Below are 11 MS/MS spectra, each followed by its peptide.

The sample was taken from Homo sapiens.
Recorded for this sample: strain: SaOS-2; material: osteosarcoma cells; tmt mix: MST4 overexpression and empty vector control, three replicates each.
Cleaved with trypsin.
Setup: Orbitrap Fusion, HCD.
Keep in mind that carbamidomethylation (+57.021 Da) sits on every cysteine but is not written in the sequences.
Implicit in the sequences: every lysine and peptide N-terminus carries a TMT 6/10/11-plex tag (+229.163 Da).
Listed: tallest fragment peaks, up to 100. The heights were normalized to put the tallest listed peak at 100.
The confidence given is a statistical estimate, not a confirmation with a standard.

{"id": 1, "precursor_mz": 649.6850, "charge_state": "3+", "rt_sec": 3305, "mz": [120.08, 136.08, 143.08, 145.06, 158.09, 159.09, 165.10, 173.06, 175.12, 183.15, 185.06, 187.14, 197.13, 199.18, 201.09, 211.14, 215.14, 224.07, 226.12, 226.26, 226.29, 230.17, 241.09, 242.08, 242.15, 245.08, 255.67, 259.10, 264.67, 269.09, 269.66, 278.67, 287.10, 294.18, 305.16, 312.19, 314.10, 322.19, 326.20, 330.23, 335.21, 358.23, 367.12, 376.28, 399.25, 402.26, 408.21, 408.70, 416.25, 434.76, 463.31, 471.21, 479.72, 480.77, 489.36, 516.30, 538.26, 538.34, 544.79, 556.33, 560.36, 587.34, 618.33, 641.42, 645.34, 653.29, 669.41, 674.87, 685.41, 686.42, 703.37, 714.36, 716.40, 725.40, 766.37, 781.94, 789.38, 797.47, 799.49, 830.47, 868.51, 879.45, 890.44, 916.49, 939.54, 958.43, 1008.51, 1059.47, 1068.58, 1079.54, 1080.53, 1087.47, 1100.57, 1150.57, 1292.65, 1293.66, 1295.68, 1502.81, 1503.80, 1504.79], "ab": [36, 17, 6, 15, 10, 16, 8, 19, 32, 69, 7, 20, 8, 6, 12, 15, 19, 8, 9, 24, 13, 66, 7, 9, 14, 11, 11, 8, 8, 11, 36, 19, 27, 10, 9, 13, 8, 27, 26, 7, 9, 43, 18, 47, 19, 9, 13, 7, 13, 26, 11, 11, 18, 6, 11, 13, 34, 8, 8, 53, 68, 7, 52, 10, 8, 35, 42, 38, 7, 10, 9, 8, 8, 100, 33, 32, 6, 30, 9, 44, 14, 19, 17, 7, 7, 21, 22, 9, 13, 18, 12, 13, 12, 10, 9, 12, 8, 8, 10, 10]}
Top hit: QPTLQAAELIDSEFR - almost certain
Explained intensity: 31%
Neutral mass: 1946.033 Da
Annotated peaks: y1 at 175.12, y2 at 322.19, y3++ at 226.12, y4 at 538.26, y5 at 653.29, y6 at 766.37, y7 at 879.45, y9 at 1079.54, y10 at 1150.57, b1 at 358.23, b3 at 556.33, b4 at 669.41, b5 at 797.47, b6 at 868.51, b7 at 939.54, b8 at 1068.58, y1-NH3 at 158.09, y2-NH3 at 305.16, a1 at 330.23, a4 at 641.42, int. PTL-H2O at 294.18, int. PTL at 312.19, immonium F at 120.08, cleaved tag at 230.17

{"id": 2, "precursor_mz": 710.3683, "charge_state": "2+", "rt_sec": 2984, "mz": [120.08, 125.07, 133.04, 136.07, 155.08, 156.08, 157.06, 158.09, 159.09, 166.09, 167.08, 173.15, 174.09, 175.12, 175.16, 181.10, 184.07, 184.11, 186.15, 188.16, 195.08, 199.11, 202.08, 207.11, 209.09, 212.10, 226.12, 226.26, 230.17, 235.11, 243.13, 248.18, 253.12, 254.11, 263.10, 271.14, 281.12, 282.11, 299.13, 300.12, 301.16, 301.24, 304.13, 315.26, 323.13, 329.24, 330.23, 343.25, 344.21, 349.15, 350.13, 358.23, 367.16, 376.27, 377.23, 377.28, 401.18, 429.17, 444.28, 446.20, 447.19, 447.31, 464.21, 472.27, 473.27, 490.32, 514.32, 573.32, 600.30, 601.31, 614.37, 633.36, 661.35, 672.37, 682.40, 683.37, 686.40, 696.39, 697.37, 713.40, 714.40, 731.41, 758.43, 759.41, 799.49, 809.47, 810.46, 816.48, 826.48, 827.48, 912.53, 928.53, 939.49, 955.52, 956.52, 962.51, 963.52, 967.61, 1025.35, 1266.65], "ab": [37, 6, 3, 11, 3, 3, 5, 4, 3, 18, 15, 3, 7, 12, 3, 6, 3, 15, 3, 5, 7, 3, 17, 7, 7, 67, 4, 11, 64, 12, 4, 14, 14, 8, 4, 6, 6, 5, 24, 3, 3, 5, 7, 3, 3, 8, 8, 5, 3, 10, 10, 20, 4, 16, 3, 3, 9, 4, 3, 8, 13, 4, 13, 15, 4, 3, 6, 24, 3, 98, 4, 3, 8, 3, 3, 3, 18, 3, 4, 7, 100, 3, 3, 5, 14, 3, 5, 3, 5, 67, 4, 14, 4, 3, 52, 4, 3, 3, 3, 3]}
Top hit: QNELLEPNSF - almost certain
Explained intensity: 71%
Neutral mass: 1418.722 Da
Annotated peaks: y1 at 166.09, y2 at 253.12, y3 at 367.16, y4 at 464.21, b1 at 358.23, b2 at 472.27, b3 at 601.31, b4 at 714.40, b5 at 827.48, b6 at 956.52, y2-H2O at 235.11, y3-H2O at 349.15, y3-NH3 at 350.13, y4-H2O at 446.20, y4-NH3 at 447.19, b4-H2O at 696.39, b4-NH3 at 697.37, b5-H2O at 809.47, b6-NH3 at 939.49, a1 at 330.23, a2 at 444.28, a3 at 573.32, a4 at 686.40, a5 at 799.49, a6 at 928.53, int. NS-CO at 174.09, int. NS-H2O at 184.07, int. PN-CO at 184.11, int. NS at 202.08, int. PN at 212.10, int. EL at 243.13, int. PNS-H2O at 281.12, int. PNS at 299.13, immonium F at 120.08, cleaved tag at 230.17

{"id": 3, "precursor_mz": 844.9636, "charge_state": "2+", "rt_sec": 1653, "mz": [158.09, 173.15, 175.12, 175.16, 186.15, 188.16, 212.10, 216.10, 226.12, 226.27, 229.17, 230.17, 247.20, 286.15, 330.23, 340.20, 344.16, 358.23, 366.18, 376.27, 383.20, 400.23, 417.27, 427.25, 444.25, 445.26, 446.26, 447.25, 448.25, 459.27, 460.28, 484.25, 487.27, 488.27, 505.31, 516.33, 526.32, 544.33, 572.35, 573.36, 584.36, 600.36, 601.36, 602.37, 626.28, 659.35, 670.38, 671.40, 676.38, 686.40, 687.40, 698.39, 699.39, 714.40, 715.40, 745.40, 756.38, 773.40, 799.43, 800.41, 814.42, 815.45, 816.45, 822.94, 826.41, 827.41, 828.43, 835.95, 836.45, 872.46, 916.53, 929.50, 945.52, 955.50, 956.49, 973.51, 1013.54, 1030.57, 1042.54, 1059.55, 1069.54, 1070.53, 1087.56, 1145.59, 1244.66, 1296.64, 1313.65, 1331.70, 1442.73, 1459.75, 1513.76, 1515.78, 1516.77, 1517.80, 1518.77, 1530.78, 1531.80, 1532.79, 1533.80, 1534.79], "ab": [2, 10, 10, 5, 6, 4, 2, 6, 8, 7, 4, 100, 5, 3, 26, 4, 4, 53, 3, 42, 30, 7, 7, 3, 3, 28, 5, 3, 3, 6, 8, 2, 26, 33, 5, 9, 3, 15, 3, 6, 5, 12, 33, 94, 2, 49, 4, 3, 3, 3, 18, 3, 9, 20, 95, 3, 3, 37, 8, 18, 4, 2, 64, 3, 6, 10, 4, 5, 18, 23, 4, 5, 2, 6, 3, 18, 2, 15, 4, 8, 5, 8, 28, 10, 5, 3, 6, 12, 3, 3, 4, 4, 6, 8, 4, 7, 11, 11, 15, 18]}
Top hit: QSVDNVTNPEK - almost certain
Explained intensity: 52%
Neutral mass: 1687.913 Da
Annotated peaks: y1 at 376.27, y2 at 505.31, y3 at 602.37, y6 at 916.53, y7 at 1030.57, y8 at 1145.59, y9 at 1244.66, y10 at 1331.70, b1 at 358.23, b2 at 445.26, b3 at 544.33, b4 at 659.35, b5 at 773.40, b6 at 872.46, b7 at 973.51, b8 at 1087.56, b10 at 1313.65, y3-H2O at 584.36, y4-NH3 at 699.39, y5-H2O++ at 400.23, y7-NH3 at 1013.54, b2-H2O at 427.25, b3-H2O at 526.32, b5-NH3 at 756.38, b7-H2O at 955.50, b7-NH3 at 956.49, b8-H2O at 1069.54, b8-NH3 at 1070.53, b10-NH3 at 1296.64, a1 at 330.23, a2 at 417.27, a3 at 516.33, a5 at 745.40, a7 at 945.52, prec-H2O++ at 835.95, prec-NH3++ at 836.45, int. NP at 212.10, int. TN at 216.10, cleaved tag at 230.17

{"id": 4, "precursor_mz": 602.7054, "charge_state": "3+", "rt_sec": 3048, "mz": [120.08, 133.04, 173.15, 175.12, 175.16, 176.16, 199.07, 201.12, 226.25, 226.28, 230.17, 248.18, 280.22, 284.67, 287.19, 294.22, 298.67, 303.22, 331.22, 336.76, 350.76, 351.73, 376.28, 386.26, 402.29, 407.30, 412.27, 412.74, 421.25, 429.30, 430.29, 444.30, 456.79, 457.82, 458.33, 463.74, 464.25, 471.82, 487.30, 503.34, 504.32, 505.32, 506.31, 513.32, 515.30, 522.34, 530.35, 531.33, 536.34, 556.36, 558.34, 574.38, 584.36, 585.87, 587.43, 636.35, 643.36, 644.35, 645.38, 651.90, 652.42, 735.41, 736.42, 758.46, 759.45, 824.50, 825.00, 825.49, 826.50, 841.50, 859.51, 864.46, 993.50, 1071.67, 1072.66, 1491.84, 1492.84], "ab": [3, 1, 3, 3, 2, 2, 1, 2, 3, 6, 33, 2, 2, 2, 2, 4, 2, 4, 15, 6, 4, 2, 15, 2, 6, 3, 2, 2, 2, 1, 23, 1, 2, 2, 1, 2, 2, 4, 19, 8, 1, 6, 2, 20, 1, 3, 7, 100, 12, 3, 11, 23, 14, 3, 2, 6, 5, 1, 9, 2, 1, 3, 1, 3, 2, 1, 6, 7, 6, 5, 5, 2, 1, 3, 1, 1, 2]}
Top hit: KILEEVMEK - almost certain
Explained intensity: 24%
Neutral mass: 1805.094 Da
Annotated peaks: y1 at 376.28, y2 at 505.32, y3 at 636.35, y5 at 864.46, y6 at 993.50, b1 at 587.43, b1++ at 294.22, b2++ at 350.76, b3++ at 407.30, b4++ at 471.82, b5 at 1071.67, b5++ at 536.34, b6++ at 585.87, y2-H2O at 487.30, cleaved tag at 230.17

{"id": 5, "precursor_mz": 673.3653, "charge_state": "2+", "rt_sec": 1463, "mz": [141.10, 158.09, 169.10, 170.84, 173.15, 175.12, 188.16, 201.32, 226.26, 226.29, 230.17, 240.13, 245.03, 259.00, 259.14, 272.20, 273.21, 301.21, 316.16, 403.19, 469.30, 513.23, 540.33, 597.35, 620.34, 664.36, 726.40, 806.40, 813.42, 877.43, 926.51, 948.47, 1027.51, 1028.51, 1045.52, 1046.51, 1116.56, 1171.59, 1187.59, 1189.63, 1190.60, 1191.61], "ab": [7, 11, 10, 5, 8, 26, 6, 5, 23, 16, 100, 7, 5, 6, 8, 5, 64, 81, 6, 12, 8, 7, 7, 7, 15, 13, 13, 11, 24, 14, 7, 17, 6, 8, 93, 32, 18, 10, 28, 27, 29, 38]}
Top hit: APAAGESLSGTR - almost certain
Explained intensity: 69%
Neutral mass: 1344.716 Da
Annotated peaks: y1 at 175.12, y6 at 620.34, y8 at 806.40, y9 at 877.43, y10 at 948.47, y11 at 1045.52, b1 at 301.21, b3 at 469.30, b4 at 540.33, b5 at 597.35, b6 at 726.40, b7 at 813.42, b8 at 926.51, y1-NH3 at 158.09, y2-NH3 at 259.14, y3-NH3 at 316.16, y4-NH3 at 403.19, y11-H2O at 1027.51, y11-NH3 at 1028.51, a1 at 273.21, prec-H2O++ at 664.36, int. PA-CO at 141.10, int. PA at 169.10, int. PAA at 240.13, int. PAAGES at 513.23, cleaved tag at 230.17

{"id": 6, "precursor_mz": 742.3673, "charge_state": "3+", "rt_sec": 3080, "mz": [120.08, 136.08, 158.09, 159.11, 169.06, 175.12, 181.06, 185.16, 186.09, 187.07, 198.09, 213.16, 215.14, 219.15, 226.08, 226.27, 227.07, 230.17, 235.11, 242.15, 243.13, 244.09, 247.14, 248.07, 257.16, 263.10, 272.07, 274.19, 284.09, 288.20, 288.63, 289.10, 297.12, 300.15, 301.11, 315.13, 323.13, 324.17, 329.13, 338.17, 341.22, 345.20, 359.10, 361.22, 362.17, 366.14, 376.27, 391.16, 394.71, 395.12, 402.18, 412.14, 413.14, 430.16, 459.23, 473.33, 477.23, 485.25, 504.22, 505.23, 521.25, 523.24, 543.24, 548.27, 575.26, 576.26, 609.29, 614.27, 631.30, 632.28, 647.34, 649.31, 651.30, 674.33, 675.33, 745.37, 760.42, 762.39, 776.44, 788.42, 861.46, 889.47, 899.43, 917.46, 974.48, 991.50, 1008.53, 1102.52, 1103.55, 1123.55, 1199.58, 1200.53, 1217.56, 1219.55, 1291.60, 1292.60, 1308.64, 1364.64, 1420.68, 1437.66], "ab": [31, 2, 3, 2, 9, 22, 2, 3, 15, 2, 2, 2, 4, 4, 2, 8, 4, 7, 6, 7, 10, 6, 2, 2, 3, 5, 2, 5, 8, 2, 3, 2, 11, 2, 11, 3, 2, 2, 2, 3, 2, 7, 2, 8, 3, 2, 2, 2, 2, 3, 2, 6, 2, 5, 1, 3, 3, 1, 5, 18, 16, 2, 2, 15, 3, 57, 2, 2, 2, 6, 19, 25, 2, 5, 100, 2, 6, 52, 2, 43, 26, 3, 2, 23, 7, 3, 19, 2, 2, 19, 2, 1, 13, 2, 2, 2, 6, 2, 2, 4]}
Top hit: DCAVIEGQDFVLQCSVR - almost certain
Explained intensity: 87%
Neutral mass: 2224.080 Da
Annotated peaks: y1 at 175.12, y2 at 274.19, y3 at 361.22, y4 at 521.25, y5 at 649.31, y6 at 762.39, y7 at 861.46, y8 at 1008.53, y9 at 1123.55, y11 at 1308.64, y12 at 1437.66, b1 at 345.20, b2 at 505.23, b3 at 576.26, b4 at 675.33, b5 at 788.42, b6 at 917.46, b7 at 974.48, b9 at 1217.56, b10 at 1364.64, y1-NH3 at 158.09, y2-NH3 at 257.16, y4-NH3 at 504.22, y5-H2O at 631.30, y5-NH3 at 632.28, y6-NH3 at 745.37, y8-NH3 at 991.50, y11-NH3 at 1291.60, b9-NH3 at 1200.53, a2 at 477.23, a3 at 548.27, a4 at 647.34, a5 at 760.42, int. EG-H2O at 169.06, int. VI-CO at 185.16, int. GQ at 186.09, int. EG at 187.07, int. VI at 213.16, int. IE-CO at 215.14, int. FV-CO at 219.15, int. DF-CO at 235.11, int. LQ at 242.15, int. IE at 243.13, int. QD at 244.09, int. FV at 247.14, int. CS at 248.07, int. DF at 263.10, int. QC at 289.10, int. EGQ-H2O at 297.12, int. IEG at 300.15, int. GQD at 301.11, int. EGQ at 315.13, int. VLQ at 341.22, int. DFV at 362.17, int. QDF at 391.16, int. LQC at 402.18, int. EGQD at 430.16, immonium F at 120.08, cleaved tag at 230.17, y11-NH3 13C at 1292.60

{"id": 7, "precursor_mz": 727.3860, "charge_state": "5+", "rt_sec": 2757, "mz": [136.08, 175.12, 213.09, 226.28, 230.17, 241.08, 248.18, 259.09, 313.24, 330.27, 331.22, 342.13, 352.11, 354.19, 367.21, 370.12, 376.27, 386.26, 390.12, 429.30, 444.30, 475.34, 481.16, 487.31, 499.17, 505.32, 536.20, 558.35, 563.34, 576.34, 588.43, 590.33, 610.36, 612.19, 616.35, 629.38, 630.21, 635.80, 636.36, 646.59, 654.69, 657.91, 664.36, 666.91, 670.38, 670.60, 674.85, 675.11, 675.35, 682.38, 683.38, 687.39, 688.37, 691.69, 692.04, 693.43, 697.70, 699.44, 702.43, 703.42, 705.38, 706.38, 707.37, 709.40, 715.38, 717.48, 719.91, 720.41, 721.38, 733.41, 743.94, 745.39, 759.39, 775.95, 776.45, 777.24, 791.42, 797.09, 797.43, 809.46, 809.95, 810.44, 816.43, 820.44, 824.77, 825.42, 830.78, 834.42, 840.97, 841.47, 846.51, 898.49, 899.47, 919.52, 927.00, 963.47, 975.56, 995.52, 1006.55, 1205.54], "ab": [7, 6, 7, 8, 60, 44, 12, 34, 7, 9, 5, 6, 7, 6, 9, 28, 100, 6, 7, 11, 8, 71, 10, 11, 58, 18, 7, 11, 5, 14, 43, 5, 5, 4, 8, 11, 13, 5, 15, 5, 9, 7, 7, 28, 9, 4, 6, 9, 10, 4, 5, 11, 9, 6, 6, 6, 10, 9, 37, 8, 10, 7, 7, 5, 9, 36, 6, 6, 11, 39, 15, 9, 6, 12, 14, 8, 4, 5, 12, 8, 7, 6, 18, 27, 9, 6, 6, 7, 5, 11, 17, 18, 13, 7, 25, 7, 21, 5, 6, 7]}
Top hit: TIPELSVRPSELEDGHTALNTHSVSPMEK - almost certain
Explained intensity: 32%
Neutral mass: 3631.894 Da
Annotated peaks: y1 at 376.27, y2 at 505.32, y3 at 636.36, y4 at 733.41, y4++ at 367.21, y5 at 820.44, y6 at 919.52, y7 at 1006.55, b1 at 331.22, b2 at 444.30, b8++ at 563.34, b11++ at 719.91, b12++ at 776.45, b13++ at 840.97, b14++ at 898.49, b15++ at 927.00, b16++ at 995.52, b17+++ at 697.70, b18+++ at 721.38, b20+++ at 797.09, b21+++ at 830.78, y2-H2O at 487.31, cleaved tag at 230.17, b11++ 13C at 720.41, b20+++ 13C at 797.43

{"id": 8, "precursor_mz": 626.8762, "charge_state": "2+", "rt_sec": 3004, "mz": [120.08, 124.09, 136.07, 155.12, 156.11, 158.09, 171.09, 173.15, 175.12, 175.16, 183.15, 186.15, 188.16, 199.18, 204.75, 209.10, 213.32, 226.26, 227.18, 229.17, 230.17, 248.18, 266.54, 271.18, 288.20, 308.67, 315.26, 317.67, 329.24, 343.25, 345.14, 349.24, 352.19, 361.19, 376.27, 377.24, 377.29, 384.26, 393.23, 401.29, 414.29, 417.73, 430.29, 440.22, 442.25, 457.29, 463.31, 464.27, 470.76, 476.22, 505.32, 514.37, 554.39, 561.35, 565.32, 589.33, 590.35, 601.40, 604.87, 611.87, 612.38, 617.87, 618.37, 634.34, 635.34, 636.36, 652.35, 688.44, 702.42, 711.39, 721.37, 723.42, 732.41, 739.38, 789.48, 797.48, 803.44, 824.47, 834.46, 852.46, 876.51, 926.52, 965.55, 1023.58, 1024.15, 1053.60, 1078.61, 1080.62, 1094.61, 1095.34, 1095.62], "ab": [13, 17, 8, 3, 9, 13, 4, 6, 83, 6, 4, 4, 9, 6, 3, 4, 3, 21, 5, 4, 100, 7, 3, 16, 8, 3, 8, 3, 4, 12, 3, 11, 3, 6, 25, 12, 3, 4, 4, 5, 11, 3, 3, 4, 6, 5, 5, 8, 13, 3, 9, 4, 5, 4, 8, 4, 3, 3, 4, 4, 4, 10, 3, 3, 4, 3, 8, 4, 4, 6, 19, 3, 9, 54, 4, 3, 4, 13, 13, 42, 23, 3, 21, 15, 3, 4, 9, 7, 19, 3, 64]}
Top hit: FSTSSLLLR - almost certain
Explained intensity: 54%
Neutral mass: 1251.738 Da
Annotated peaks: y1 at 175.12, y2 at 288.20, y3 at 401.29, y4 at 514.37, y5 at 601.40, y6 at 688.44, y7 at 789.48, y8 at 876.51, b1 at 377.24, b2 at 464.27, b3 at 565.32, b4 at 652.35, b5 at 739.38, b6 at 852.46, b7 at 965.55, y1-NH3 at 158.09, y2-NH3 at 271.18, y3-NH3 at 384.26, b4-H2O at 634.34, b5-H2O at 721.37, b6-H2O at 834.46, a1 at 349.24, a5 at 711.39, a6 at 824.47, prec-H2O++ at 617.87, prec-NH3++ at 618.37, int. LL-CO at 199.18, int. LL at 227.18, immonium F at 120.08, cleaved tag at 230.17

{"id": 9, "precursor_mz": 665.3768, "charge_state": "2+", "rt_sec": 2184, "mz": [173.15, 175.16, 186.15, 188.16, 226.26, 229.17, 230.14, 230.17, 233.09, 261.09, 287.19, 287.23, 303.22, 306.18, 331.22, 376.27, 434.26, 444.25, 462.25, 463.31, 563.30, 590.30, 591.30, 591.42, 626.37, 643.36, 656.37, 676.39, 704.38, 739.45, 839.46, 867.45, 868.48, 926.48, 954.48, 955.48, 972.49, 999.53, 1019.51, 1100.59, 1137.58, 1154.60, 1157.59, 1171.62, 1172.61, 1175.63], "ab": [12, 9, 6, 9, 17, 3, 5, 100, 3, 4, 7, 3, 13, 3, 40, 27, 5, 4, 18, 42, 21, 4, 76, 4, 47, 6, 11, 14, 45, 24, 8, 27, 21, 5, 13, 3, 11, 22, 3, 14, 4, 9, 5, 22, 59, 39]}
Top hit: TMEIYSK - almost certain
Explained intensity: 69%
Neutral mass: 1328.739 Da
Annotated peaks: y1 at 376.27, y2 at 463.31, y3 at 626.37, y4 at 739.45, y5 at 868.48, y6 at 999.53, b1 at 331.22, b2 at 462.25, b3 at 591.30, b4 at 704.38, b5 at 867.45, b6 at 954.48, b2-H2O at 444.25, a1 at 303.22, a2 at 434.26, a3 at 563.30, a4 at 676.39, a6 at 926.48, prec-H2O++ at 656.37, int. ME-CO at 233.09, int. ME at 261.09, cleaved tag at 230.17

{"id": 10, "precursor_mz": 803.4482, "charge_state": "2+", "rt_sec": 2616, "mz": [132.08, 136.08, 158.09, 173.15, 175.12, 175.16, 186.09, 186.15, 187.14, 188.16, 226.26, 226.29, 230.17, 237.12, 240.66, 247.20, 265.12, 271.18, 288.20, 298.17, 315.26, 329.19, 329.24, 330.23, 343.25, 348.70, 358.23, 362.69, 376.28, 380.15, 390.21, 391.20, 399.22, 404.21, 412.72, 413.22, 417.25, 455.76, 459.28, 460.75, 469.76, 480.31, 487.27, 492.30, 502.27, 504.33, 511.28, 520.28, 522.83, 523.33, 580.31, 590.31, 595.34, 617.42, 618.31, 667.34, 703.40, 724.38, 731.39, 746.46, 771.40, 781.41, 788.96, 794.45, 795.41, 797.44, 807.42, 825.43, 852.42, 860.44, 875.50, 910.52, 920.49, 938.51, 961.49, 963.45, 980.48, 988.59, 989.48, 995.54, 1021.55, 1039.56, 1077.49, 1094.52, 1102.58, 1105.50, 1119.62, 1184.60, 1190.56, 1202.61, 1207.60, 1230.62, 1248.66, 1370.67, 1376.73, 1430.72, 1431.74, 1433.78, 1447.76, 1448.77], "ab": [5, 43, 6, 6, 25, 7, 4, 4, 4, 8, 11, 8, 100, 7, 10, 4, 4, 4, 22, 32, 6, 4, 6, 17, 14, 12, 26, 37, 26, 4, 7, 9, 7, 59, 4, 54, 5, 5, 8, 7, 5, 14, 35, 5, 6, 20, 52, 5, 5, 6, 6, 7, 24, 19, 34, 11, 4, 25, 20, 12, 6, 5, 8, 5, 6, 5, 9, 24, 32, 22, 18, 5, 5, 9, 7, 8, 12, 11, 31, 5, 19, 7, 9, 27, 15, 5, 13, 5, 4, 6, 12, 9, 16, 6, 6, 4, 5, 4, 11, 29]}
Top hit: QEMIEELQK - almost certain
Explained intensity: 33%
Neutral mass: 1604.882 Da
Annotated peaks: y1 at 376.28, y2 at 504.33, y3 at 617.42, y4 at 746.46, y5 at 875.50, y6 at 988.59, y7 at 1119.62, y8 at 1248.66, b1 at 358.23, b2 at 487.27, b3 at 618.31, b4 at 731.39, b5 at 860.44, b6 at 989.48, b8 at 1230.62, a1 at 330.23, a2 at 459.28, a3 at 590.31, a4 at 703.40, a6 at 961.49, prec-H2O++ at 794.45, cleaved tag at 230.17

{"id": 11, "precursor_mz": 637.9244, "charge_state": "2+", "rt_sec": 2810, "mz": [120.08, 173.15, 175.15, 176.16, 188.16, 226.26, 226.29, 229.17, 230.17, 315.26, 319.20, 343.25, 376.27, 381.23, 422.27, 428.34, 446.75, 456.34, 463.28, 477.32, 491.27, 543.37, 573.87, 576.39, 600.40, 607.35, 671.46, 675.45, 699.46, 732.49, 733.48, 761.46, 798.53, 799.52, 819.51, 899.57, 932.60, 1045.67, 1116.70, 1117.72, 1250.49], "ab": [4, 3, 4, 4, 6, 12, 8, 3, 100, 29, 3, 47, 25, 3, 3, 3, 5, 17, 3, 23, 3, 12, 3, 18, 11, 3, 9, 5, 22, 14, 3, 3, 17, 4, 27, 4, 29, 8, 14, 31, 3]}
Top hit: ILSGVVTK - almost certain
Explained intensity: 75%
Neutral mass: 1273.834 Da
Annotated peaks: y1 at 376.27, y2 at 477.32, y3 at 576.39, y4 at 675.45, y5 at 732.49, y6 at 819.51, y7 at 932.60, b1 at 343.25, b2 at 456.34, b3 at 543.37, b4 at 600.40, b5 at 699.46, b6 at 798.53, b7 at 899.57, a1 at 315.26, a2 at 428.34, a5 at 671.46, cleaved tag at 230.17